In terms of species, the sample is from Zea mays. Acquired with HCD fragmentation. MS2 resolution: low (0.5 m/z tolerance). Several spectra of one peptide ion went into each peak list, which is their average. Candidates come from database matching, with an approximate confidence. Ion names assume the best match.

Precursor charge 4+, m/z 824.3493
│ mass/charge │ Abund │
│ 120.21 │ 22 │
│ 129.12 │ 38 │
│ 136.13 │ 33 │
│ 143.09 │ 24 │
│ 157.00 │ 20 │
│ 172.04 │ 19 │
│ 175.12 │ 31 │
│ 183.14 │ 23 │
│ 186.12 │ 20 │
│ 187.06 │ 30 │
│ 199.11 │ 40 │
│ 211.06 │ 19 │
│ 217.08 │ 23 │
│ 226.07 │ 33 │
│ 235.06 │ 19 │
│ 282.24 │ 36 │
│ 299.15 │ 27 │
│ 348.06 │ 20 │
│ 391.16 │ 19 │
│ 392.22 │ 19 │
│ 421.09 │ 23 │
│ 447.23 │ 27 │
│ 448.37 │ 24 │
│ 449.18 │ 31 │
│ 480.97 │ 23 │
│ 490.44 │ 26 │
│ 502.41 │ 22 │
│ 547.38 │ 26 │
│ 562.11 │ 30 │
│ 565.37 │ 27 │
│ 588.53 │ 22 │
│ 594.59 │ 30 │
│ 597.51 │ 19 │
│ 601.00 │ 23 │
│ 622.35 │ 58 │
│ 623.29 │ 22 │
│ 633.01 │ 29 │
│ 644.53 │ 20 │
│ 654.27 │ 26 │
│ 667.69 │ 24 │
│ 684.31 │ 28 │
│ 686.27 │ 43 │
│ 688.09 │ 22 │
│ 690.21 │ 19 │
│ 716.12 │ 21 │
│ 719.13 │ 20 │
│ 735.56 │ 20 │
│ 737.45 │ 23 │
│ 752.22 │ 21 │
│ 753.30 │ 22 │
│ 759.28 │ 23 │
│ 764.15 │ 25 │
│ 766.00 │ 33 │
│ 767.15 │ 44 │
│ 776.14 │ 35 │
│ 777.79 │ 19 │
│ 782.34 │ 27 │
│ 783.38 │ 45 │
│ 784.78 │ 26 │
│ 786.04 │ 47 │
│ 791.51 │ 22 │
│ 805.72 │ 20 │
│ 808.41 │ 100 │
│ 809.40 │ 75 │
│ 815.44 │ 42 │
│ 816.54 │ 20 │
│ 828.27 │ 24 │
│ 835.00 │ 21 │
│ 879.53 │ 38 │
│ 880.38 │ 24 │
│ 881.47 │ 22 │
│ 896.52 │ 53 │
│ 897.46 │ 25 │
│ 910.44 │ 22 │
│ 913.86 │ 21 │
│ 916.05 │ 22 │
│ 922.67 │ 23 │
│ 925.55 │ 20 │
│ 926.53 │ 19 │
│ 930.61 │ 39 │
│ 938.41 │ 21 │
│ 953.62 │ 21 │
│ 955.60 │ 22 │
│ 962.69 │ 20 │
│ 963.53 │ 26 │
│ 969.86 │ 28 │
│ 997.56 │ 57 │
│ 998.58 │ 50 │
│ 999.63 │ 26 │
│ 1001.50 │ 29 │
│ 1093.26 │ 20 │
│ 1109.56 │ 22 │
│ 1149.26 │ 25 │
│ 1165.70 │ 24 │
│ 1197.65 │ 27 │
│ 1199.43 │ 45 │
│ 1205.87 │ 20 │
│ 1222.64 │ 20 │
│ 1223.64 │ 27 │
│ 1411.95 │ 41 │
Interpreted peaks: 120.21 imm(F), 175.12 y1+, 199.11 b2-H2O+, 217.08 b2+, 622.35 y5+, 623.29 y5+ 13C, 684.31 b6+, 783.38 b7+, 808.41 y7+, 815.44 b17-H3PO4++, 879.53 y8+, 880.38 y8+ 13C, 896.52 b8+, 897.46 b8+ 13C, 997.56 b9+, 1165.70 b11+, 1222.64 b12+, 1223.64 b24-H3PO4++
Possible identities:
#1 TDVDRPVITPAGPS[Phospho]GPSS[Phospho]PQS[Phospho]EAGESNVFR | 40%
#2 TDVDRPVITPAGPSGPS[Phospho]S[Phospho]PQS[Phospho]EAGESNVFR | 25%
#3 TDVDRPVITPAGPS[Phospho]GPS[Phospho]S[Phospho]PQSEAGESNVFR | 25%
#4 TDVDRPVITPAGPS[Phospho]GPS[Phospho]SPQS[Phospho]EAGESNVFR | 5%
These differ only in where the modification sits.